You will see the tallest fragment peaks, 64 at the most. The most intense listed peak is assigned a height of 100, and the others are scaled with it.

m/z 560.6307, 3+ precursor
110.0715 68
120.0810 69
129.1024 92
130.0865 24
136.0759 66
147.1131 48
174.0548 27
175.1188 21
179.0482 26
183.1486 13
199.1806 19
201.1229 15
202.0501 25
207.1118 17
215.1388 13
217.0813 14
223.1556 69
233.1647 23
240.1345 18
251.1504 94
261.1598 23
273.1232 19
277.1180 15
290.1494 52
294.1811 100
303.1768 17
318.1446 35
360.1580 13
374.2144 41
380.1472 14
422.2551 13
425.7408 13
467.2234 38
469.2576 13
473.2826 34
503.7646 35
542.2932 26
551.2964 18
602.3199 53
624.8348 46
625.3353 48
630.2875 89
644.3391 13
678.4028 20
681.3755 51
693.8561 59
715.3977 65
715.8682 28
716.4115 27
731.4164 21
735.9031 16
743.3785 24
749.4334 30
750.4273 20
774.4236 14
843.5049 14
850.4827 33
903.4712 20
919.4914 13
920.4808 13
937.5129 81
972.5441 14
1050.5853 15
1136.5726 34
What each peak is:
m/z 147.1131: y1
m/z 294.1811: y2
m/z 678.4028: y5
m/z 749.4334: y6
m/z 850.4827: y7
m/z 425.7408: y7²⁺
m/z 937.5129: y8
m/z 469.2576: y8²⁺
m/z 1050.5853: y9
m/z 251.1504: b2
m/z 467.2234: b4
m/z 630.2875: b5
m/z 743.3785: b6
m/z 693.8561: b12²⁺
m/z 129.1024: y1-H2O
m/z 130.0865: y1-NH3
m/z 731.4164: y6-H2O
m/z 919.4914: y8-H2O
m/z 920.4808: y8-NH3
m/z 223.1556: a2
m/z 201.1229: internal-LS
m/z 217.0813: internal-SE
m/z 380.1472: internal-SEY
m/z 110.0715: immonium H
m/z 120.0810: immonium F
m/z 136.0759: immonium Y
Assignment: HLSEYISTALRDFK - near certain, 99%
Modified residues: none
Bond coverage: 9 of 13
Order taken from the database: H1-L2, S3-E4, L10-D12

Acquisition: Experimental condition: run type: standard. Fragment ions were generated by HCD. Material: synthetic peptides.